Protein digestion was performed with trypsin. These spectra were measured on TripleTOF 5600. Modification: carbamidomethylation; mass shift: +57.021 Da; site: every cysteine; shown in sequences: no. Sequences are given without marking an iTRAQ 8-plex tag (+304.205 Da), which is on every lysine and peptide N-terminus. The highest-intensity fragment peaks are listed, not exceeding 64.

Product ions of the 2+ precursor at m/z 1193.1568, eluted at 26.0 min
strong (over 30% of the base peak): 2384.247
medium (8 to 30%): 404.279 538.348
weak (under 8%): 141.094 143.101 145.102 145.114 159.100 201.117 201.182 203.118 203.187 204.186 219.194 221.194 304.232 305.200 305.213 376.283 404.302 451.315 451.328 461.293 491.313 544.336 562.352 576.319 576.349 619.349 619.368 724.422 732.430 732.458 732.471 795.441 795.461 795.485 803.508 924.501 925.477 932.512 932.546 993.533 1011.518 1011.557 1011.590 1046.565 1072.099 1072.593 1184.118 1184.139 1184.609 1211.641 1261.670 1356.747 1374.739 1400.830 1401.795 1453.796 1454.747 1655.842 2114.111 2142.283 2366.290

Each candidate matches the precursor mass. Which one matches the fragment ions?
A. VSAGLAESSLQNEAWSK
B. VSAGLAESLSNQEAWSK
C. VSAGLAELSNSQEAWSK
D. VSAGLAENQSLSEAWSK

Answer: D
Matching the b and y ions to the spectrum gives 12 for A, 12 for B, 12 for C and 17 for D.

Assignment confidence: near certain
Marked peaks: whole tag = 305.213 | a1 = 376.283 | b1 = 404.279 | y1 = 451.315 | b2 = 491.313 | y2 = 538.348 | b3-18 = 544.336 | b3 = 562.352 | b4 = 619.368 | y3 = 724.422 | b5 = 732.458 | y4 = 795.461 | b6 = 803.508 | y5 = 924.501 | b7 = 932.546 | y6-18 = 993.533 | y6 = 1011.557 | b8 = 1046.565 | precursor-18(2+) = 1184.139 | precursor-17(2+) = 1184.609 | y8 = 1211.641 | b10 = 1261.670 | b11-18 = 1356.747 | b11 = 1374.739